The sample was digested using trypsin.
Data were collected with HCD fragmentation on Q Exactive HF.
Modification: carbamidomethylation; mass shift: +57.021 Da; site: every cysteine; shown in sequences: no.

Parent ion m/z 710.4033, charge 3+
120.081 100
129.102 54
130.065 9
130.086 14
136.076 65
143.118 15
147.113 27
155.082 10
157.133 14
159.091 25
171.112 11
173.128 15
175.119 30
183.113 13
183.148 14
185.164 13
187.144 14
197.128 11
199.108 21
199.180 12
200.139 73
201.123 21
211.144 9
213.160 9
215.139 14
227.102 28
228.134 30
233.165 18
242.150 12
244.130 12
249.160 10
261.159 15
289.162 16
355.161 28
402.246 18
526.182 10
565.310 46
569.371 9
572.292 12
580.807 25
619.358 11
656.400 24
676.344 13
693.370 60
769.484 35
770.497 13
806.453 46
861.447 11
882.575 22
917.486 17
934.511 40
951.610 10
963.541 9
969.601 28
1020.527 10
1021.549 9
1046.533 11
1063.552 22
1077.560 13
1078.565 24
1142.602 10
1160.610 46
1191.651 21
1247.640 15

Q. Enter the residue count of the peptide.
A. The peptide is 18 residues long.

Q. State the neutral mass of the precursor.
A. The calculation (m/z − 1.00728) × 3 returns 2128.188 Da.

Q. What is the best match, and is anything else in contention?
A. KLIDVSLLSPEQLQYLNR (99%)

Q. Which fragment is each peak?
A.
136.076,Imm-Y
173.128,int. SL-28
175.119,y1
183.113,int. SL-18
199.108,int. PE-28
200.139,int. LN-28
201.123,int. SL
227.102,int. PE
228.134,int. LN
242.150,int. QL
289.162,y2
355.161,int. PEQ
402.246,y3
565.310,y4
569.371,b5
572.292,y9-17^2
580.807,y9^2
656.400,b6
676.344,y5-17
693.370,y5
769.484,b7
806.453,y6
882.575,b8
917.486,y7-17
934.511,y7
969.601,b9
1046.533,y8-17
1063.552,y8
1142.602,y9-18
1160.610,y9
1247.640,y10